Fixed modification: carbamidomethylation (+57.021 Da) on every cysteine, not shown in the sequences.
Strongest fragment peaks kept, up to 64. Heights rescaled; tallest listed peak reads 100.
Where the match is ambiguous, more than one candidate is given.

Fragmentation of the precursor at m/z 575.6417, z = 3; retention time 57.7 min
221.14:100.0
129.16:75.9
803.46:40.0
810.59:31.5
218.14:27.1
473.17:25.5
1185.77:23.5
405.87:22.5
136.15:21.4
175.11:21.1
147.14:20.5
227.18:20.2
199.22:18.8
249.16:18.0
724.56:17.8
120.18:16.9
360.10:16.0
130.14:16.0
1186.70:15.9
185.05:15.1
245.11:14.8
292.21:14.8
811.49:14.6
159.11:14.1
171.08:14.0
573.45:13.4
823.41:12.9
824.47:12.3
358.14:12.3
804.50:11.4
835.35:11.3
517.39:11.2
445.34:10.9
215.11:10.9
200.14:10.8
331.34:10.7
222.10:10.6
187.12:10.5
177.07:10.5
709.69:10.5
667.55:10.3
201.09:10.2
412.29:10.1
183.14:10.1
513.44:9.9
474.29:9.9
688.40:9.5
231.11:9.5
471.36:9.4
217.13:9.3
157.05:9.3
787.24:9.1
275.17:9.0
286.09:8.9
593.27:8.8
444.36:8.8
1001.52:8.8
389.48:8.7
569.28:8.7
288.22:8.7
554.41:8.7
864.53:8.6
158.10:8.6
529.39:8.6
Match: TFYKPSVVDDELIAK (0.99)
PTMs: none
Chemical formula: C80H125N17O25
Calculated monoisotopic mass: 1723.9033 Da
Error: +0.0 ppm
Intensity explained: 45%
Cleavages seen: 11 of 14
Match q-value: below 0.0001
Protein: Acetate kinase (ackA, A0QQK1)
Protein positions: 78-92
Organism: Mycolicibacterium smegmatis
Peak annotations:
147.14 → y1
218.14 → y2
331.34 → y3
444.36 → y4
573.45 → y5
688.40 → y6
803.46 → y7
1001.52 → y9
1185.77 → y11
593.27 → y11++
249.16 → b2
823.41 → b7
129.16 → y1-H2O
231.11 → b2-H2O
221.14 → a2
412.29 → b3 or b7++
120.18 → F immonium
136.15 → Y immonium
804.50 → y7 isotope
1186.70 → y11 isotope

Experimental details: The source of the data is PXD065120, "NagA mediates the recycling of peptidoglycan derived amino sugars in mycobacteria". The biological source of the sample is Mycolicibacterium smegmatis. Conditions of this sample: material: whole cells; medium: Middlebrook 7H9; time: mid-exponential phase (OD600 0.8); genotype: wild type. Cleavage enzyme: trypsin. Acquisition instrument: Orbitrap Fusion. Low-resolution MS/MS; allow 0.5 m/z on fragment masses.